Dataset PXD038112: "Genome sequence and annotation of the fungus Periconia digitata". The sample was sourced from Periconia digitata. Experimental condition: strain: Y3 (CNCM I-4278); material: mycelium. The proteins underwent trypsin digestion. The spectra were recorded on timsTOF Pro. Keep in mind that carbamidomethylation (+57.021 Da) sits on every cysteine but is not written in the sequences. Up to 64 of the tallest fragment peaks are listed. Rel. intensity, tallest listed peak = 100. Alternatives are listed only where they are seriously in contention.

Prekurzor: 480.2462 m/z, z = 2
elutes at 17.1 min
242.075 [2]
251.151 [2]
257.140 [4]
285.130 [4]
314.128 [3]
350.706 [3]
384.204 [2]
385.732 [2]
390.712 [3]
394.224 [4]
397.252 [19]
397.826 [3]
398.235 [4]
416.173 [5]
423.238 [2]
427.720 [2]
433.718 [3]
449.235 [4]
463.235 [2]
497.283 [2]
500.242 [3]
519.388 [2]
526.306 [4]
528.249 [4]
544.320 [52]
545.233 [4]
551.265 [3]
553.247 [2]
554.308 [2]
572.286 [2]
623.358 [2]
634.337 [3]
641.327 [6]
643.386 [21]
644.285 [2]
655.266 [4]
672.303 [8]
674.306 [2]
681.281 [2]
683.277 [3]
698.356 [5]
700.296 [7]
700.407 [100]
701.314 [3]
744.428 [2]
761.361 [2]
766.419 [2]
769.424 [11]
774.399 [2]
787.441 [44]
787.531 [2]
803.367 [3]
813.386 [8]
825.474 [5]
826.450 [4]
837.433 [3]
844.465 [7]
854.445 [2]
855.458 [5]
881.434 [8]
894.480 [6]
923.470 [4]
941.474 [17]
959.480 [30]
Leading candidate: DGSGVFHLK (confident, 99%)
Modifications: none; Error: -9.8 ppm; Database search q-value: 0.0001; Protein match: Methylthioribose-1-phosphate isomerase (MRI1, A0A9W4URF0); Species: Periconia digitata; Observed mass: 958.478 Da; Order taken from the database: none
Ions assigned: y6 at 700.407, y4 at 544.320, y7 at 787.441, p at 959.480, y5 at 643.386, y3 at 397.252, y7-18 at 769.424, a7 at 672.303, b8 at 813.386, y8 at 844.465, b7 at 700.296, b5 at 416.173, b6-18 at 545.233, y4-18 at 526.306, y8-18 at 826.450, y7(2+) at 394.224, internal FH at 285.130, y6(2+) at 350.706, b3-18 at 242.075, internal VFHL at 497.283